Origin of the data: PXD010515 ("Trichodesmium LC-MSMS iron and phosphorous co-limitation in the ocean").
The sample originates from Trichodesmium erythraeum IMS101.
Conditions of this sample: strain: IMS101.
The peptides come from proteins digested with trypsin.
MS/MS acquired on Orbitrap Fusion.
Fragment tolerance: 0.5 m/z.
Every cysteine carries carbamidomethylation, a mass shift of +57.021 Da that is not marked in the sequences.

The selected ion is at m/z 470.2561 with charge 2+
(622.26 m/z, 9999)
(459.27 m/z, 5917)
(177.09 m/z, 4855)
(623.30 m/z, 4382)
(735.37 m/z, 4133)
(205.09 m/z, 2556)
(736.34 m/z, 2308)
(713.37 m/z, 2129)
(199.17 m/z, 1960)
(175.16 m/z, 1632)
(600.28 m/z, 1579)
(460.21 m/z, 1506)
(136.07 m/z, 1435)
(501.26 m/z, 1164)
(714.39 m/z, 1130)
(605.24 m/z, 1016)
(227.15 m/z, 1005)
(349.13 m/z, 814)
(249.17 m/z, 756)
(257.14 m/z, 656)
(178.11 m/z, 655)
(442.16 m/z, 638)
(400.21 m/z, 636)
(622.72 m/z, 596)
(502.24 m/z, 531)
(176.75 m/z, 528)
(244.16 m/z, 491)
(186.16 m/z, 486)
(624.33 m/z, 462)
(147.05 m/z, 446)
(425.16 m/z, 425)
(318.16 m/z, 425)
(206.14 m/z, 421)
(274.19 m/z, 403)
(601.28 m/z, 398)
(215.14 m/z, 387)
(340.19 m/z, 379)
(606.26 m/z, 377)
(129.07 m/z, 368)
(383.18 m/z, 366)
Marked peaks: 175.16: y1 +R; 274.19: y2 +V; 459.27: y4 +GQ; 622.26: y5 +Y; 735.37: y6 +L; 205.09: b2 +GF; 318.16: b3 +L; 257.14: y2-NH3; 605.24: y5-NH3; 177.09: a2; 136.07: imm(Y); 460.21: y4 M+1; 606.26: y5-NH3 M+1; 736.34: y6 M+1
Assignment: GFLYGQVR
How sure: confident, 99%
Calculated monoisotopic mass: 938.4974 Da; Precursor error: +0.3 ppm; Intensity explained: 62%; Bond coverage: 5 of 7; Protein: Protein nucleotidyltransferase YdiU (ydiU, Q115Q9); Residues: 93-100; Protein's organism: Trichodesmium erythraeum; Measured neutral mass: 938.498 Da; Residues the ladder does not order: G1-F2, G5-Q6